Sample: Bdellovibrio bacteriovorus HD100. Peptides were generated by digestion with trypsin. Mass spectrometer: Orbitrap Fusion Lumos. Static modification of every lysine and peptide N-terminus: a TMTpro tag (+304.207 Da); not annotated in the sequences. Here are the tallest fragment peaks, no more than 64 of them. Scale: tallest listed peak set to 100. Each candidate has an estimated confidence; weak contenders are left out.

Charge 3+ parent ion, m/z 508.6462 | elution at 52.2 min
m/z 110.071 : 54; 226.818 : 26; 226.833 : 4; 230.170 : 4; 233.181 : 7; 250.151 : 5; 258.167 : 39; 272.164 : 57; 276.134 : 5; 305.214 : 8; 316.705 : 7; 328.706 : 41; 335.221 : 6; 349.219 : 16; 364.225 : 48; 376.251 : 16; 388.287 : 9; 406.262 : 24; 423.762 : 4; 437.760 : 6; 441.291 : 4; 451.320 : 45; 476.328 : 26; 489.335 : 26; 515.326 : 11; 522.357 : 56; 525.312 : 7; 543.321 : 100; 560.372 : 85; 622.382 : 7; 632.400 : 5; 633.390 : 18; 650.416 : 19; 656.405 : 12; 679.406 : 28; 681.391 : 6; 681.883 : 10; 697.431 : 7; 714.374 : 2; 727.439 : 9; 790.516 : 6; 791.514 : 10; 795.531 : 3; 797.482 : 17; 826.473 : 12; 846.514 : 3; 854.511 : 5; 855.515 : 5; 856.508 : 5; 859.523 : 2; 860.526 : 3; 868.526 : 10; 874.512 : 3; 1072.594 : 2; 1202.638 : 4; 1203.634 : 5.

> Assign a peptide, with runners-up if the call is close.
THLAFQAK
Assignment confidence: 99%

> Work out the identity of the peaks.
y(1) 451.32, y(2) 522.36, y(3) 650.42, y(4) 797.48, y(5) 868.53, b(1) 406.26, b(2) 543.32, b(2)(2+) 272.16, b(3) 656.41, b(3)(2+) 328.71, b(4) 727.44, b(4)(2+) 364.23, b(5) 874.51, b(5)(2+) 437.76, y(3)-NH3 633.39, b(2)-H2O 525.31, b(5)-H2O 856.51, a(2) 515.33, a(5) 846.51, internal-FQ 276.13, Imm-H 110.07, whole tag 305.21
Likely also present: ALAHFGGNK, charge 3, m/z 508.30; its peaks: b(2) 489.34, b(3) 560.37, y(3) 622.38, y(4) 679.41, b(4) 697.43, y(5) 826.47